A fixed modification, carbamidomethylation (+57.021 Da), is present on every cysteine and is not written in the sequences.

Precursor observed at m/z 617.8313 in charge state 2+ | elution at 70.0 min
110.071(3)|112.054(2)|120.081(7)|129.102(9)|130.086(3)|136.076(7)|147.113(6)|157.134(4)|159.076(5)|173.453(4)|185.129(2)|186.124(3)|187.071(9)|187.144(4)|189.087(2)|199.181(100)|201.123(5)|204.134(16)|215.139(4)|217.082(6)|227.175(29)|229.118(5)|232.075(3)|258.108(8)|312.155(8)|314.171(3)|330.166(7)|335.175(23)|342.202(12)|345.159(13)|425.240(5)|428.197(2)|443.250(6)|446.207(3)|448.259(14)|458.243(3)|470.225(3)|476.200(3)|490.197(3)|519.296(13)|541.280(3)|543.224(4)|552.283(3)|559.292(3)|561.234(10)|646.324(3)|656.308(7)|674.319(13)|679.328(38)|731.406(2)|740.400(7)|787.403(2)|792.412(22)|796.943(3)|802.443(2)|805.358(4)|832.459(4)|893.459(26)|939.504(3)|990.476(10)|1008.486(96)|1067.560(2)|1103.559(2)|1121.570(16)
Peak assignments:
147.113	y1
204.134	y2
335.175	y3
448.259	y4
519.296	y5
679.328	y6
792.412	y7
893.459	y8
1008.486	y9
1121.570	y10
227.175	b2
342.202	b3
443.250	b4
787.403	b7
129.102	y1-H2O
130.086	y1-NH3
186.124	y2-H2O
990.476	y9-H2O
1103.559	y10-H2O
552.283	y10-H2O²⁺
425.240	b4-H2O
199.181	a2
157.134	AL-CO internal
185.129	AL internal
187.144	TL-CO internal
189.087	DT-CO internal
201.123	LD-CO internal
215.139	TL internal
217.082	DT internal
229.118	LD internal
232.075	CA internal
312.155	LDT-H2O internal
330.166	LDT internal
345.159	LCA internal
446.207	TLCA internal
458.243	LCAL internal
476.200	CALM internal
490.197	DTLC internal
Suggested sequence: LLDTLCALMGK
Confidence: near certain
Not ruled out: none found
Mods: only the fixed ones | Mass error: +1.6 ppm | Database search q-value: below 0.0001 | Organism: Sulfurospirillum multivorans | Neutral mass: 1233.648 Da | Order not fixed by the main ion series: none

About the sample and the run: Species listed for the study: Sulfurospirillum multivorans and Sulfurospirillum cavolei NBRC 109482. The protein sample was treated with trypsin for digestion. Instrument: Orbitrap Fusion (fragmentation by HCD).